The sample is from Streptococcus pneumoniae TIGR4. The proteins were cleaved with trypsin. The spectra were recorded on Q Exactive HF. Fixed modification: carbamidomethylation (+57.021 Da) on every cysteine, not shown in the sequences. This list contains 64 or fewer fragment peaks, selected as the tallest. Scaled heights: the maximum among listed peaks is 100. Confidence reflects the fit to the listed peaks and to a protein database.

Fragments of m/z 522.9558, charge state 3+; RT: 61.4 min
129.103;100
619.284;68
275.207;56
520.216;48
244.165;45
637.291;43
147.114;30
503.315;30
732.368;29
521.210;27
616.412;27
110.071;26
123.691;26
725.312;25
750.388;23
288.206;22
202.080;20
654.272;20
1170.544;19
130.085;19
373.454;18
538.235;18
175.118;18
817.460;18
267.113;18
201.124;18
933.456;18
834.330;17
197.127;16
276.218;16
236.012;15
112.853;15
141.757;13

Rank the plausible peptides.
EAAHEVLSNLLDKK
Estimated confidence: secure

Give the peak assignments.
129.103 -> y1-H2O, 619.284 -> b6-H2O, 275.207 -> y2, 520.216 -> b5-H2O, 637.291 -> b6, 147.114 -> y1, 503.315 -> y4, 732.368 -> b7-H2O, 616.412 -> y5, 110.071 -> immonium H, 750.388 -> b7, 130.085 -> y1-NH3, 538.235 -> b5, 267.113 -> int HE, 201.124 -> int LS, 933.456 -> b9-H2O